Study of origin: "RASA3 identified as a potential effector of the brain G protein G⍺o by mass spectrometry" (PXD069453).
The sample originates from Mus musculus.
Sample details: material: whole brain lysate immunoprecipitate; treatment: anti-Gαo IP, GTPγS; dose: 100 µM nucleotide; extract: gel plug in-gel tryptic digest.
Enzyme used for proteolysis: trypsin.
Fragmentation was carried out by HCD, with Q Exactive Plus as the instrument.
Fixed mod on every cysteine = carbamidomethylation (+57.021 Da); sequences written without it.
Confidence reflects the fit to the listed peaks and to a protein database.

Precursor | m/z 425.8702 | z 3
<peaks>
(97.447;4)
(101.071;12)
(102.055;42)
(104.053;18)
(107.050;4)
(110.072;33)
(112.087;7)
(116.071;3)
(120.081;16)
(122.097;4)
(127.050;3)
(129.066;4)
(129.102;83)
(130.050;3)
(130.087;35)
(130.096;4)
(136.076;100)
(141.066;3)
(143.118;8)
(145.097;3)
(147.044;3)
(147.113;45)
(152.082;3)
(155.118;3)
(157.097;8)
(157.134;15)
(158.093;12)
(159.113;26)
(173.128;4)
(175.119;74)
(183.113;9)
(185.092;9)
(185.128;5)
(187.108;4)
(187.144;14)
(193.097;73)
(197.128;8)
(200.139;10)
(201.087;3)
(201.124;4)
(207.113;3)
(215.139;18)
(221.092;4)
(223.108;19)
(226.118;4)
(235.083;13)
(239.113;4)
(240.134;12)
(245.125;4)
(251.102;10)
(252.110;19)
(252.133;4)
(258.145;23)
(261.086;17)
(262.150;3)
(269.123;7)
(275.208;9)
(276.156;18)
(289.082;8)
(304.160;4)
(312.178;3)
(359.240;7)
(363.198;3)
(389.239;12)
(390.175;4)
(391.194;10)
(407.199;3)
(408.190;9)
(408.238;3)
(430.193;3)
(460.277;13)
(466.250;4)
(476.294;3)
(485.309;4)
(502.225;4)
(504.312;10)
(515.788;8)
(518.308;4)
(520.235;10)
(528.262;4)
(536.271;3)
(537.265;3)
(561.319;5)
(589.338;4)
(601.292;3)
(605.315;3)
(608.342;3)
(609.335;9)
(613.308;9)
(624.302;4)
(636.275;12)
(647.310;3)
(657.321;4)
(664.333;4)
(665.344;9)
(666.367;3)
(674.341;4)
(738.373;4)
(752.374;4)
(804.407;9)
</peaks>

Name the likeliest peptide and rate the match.
- GYNHNETALEK (confidence 99%)

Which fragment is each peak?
{"immonium Y": 136.076, "y(1)-H2O": 129.102, "a(2)": 193.097, "y(1)": 147.113, "immonium E": 102.055, "y(1)-NH3": 130.087, "immonium H": 110.072, "y(2)-H2O": 258.145, "y(2)": 276.156, "y(4)": 460.277, "y(3)": 389.239, "y(7)": 804.407, "y(5)": 561.319, "y(9)(2+)": 528.262, "b(2)": 221.092}

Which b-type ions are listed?
b2.